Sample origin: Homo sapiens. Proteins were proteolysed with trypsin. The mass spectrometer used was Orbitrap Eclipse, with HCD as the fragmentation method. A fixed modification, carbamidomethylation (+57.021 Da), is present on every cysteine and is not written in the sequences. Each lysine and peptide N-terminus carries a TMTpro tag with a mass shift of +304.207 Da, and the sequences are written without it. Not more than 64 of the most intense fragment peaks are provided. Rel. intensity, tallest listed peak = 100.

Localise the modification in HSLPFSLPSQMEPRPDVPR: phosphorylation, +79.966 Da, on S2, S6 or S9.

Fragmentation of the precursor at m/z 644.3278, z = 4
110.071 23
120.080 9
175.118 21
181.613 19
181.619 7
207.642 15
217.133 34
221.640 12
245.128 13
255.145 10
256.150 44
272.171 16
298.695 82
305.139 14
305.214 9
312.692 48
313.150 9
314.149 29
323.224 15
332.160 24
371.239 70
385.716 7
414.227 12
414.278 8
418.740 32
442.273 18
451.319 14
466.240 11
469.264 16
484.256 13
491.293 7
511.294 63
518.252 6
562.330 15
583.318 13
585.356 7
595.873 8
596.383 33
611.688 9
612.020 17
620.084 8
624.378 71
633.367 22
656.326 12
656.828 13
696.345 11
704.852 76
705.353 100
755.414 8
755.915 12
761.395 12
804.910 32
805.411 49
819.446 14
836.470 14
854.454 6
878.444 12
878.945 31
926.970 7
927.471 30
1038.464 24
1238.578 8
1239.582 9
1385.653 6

The answer is S2, corresponding to HS(+79.97)LPFSLPSQMEPRPDVPR. The assignment to S2 agrees with b(2)(2+) at 305.139, y(14)(2+) at 804.910 and y(15)(2+) at 878.444, while the assignment to S6 does not. The evidence from b(2)(2+) at 305.139, y(12)(2+) at 704.852 and y(14)(2+) at 804.910 fits S2 and not S9.

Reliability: near certain
Peak labels:
* 110.07 = immonium H
* 120.08 = immonium F
* 175.12 = y(1)
* 217.13 = internal PF-CO
* 221.64 = b(1)(2+)
* 245.13 = internal PF
* 255.15 = y(2)-NH3
* 256.15 = b(2)-H3PO4(2+)
* 272.17 = y(2)
* 305.14 = b(2)(2+)
* 305.21 = intact tag
* 312.69 = b(3)-H3PO4(2+)
* 313.15 = internal PSQ
* 314.15 = internal PFS-H2O
* 332.16 = internal PFS
* 371.24 = y(3)
* 414.28 = a(1)
* 418.74 = y(7)(2+)
* 442.27 = b(1)
* 466.24 = internal PRPD
* 511.29 = b(2)-H3PO4
* 518.25 = b(6)-H2O(2+)
* 583.32 = y(5)
* 624.38 = b(3)-H3PO4
* 656.33 = y(11)(2+)
* 656.83 = y(11)(2+)+i
* 696.35 = y(12)-NH3(2+)
* 704.85 = y(12)(2+)
* 705.35 = y(12)(2+)+i
* 761.40 = y(13)(2+)
* 804.91 = y(14)(2+)
* 805.41 = y(14)(2+)+i
* 819.45 = y(7)-NH3
* 836.47 = y(7)
* 878.44 = y(15)(2+)
* 926.97 = y(16)(2+)